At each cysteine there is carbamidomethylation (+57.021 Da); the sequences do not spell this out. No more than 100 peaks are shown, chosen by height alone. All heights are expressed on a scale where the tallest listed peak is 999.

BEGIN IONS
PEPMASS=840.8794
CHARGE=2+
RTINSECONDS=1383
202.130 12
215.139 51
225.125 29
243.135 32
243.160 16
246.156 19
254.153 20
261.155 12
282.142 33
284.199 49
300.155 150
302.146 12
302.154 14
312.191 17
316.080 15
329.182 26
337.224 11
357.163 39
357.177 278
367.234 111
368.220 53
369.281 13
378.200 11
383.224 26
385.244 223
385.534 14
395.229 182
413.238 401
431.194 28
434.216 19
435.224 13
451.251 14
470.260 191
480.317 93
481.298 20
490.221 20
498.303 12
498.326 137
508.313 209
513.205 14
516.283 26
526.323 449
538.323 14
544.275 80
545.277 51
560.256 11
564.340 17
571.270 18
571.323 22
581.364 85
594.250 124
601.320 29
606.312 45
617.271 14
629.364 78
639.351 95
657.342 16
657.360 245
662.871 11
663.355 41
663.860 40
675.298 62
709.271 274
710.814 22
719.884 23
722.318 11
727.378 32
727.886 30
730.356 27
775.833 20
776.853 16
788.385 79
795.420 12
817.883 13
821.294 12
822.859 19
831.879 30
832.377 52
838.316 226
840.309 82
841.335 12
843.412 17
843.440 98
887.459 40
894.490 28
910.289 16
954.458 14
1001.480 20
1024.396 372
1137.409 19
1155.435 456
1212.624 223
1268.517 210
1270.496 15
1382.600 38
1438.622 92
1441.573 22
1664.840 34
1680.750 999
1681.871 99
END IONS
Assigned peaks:
mz,ion
246.156,y2
434.216,y4
594.250,y5
709.271,y6
838.316,y7
1024.396,y8
1155.435,y9
1268.517,y10
1438.622,y12
243.135,b2
300.155,b3
413.238,b4
526.323,b5
657.360,b6
843.440,b7
821.294,y7-17
710.814,y12-18^2
225.125,b2-18
282.142,b3-18
395.229,b4-18
508.313,b5-18
639.351,b6-18
215.139,a2
385.244,a4
498.326,a5
629.364,a6
831.879,p-18^2
1680.750,p
560.256,internal IMWE
832.377,p-18^2+i
Peptide call: ELGLIMWEDCGMAR
Match confidence: 0.99
Theoretical neutral mass: 1679.7470 Da
Bond coverage: 10 of 13
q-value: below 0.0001
From protein: succinate dehydrogenase (Amuc_0985, B2UQS9)
Residues: 519-532
Measured neutral mass: 1679.744 Da

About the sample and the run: Organism: Akkermansia muciniphila ATCC BAA-835. Sample conditions: strain: ATCC BAA-835; treatment: monoculture; medium: BHI base medium; material: cell pellet; time: 24 h. The enzyme used for digestion was trypsin. Recorded on timsTOF Pro.